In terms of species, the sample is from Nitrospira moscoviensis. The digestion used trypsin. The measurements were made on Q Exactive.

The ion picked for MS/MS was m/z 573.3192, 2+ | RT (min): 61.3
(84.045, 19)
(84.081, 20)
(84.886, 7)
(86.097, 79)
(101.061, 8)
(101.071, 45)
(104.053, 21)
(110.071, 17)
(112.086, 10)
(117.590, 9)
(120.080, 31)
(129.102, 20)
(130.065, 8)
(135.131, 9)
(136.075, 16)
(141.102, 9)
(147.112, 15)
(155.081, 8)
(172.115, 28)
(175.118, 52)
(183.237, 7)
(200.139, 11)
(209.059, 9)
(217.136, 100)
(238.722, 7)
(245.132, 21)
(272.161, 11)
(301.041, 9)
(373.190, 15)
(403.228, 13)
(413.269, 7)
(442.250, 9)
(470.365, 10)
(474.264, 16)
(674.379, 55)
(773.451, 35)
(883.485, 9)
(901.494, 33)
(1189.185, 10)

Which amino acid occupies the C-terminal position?
Arginine, symbol R.

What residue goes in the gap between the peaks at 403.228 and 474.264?
The residue matching the gap of 71.036 is alanine (A), residue mass 71.037.

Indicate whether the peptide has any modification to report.
No.

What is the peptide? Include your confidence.
MIQVSLALDR (confidence 99%)

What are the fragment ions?
mz,ion
175.118,y1 +R
403.228,y3 +LD
474.264,y4 +A
674.379,y6 +SL
773.451,y7 +V
901.494,y8 +Q
245.132,b2 +MI
373.190,b3 +Q
883.485,y8-H2O
442.250,y8-H2O(2+)
217.136,a2
272.161,internal SLA
84.045,Imm-Q-NH3
86.097,Imm-L/I
101.071,Imm-Q
104.053,Imm-M
112.086,Imm-R-NH3

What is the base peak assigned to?
The ion a2 gives the peak at m/z 217.136; it corresponds to the first 2 residues (MI), charge 1+, minus CO.

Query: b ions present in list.
b2 and b3.

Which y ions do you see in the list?
y1, y3, y4, y6, y7 and y8.